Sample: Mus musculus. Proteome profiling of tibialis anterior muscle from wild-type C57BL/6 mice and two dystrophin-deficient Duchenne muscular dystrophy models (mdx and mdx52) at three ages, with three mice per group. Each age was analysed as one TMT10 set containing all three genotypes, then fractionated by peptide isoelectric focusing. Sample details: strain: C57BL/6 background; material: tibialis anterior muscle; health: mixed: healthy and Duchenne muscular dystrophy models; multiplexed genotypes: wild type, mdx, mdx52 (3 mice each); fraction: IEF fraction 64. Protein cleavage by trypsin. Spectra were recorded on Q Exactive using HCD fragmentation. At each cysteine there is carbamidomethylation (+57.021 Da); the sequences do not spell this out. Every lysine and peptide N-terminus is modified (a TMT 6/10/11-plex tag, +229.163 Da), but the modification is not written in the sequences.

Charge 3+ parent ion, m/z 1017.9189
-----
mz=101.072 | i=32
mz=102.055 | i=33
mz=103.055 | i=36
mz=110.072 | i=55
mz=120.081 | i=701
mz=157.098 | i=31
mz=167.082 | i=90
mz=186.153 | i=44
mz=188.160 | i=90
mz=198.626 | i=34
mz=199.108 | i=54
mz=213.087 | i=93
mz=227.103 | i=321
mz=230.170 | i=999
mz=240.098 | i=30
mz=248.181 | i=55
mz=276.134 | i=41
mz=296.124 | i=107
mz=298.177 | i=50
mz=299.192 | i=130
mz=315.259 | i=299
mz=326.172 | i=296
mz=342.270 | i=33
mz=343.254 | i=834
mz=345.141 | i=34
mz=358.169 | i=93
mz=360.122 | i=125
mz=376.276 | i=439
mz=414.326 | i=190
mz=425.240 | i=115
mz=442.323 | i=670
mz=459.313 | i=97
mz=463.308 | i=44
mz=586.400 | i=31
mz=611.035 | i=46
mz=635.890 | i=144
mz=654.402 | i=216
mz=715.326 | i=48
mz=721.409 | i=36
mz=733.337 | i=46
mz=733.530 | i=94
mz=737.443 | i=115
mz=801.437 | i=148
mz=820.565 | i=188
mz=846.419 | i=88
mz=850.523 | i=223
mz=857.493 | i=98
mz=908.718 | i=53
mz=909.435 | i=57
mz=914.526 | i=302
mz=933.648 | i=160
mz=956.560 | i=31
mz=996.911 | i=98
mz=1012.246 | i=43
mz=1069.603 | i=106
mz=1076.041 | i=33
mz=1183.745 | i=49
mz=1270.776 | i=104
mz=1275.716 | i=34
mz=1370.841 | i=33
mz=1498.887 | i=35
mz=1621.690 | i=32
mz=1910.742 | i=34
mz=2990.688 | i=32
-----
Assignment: LVPDM(ox)IPEVVSEQVSSYLSKK, 0.99
Mods: oxidation on M5; Calculated mass: 3050.7182 Da; Matched intensity: 72%; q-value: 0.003; Species: Mus musculus; Observed mass: 3050.735 Da; Order not shown by the fragments: P3-D4, P7-E8, S11-V14, S16-Y17
Marked peaks: 101.072 is Q immonium | 102.055 is E immonium | 199.108 is internal-PE-28 | 213.087 is internal-PD | 227.103 is internal-PE | 230.170 is tag ion | 315.259 is a(1) | 326.172 is internal-PEV | 343.254 is b(1) | 345.141 is internal-SEQ | 360.122 is internal-PDM(ox) | 376.276 is y(1) | 414.326 is a(2) | 425.240 is internal-PEVV | 442.323 is b(2) | 635.890 is y(7)^2 | 654.402 is b(4) | 733.530 is y(2) | 737.443 is b(5)-64 | 801.437 is b(5) | 820.565 is y(3) | 850.523 is b(6)-64 | 857.493 is y(11)^2 | 914.526 is b(6) | 933.648 is y(4) | 956.560 is y(13)^2 | 1012.246 is precursor-17^3 | 1069.603 is y(15)^2 | 1183.745 is y(6) | 1270.776 is y(7)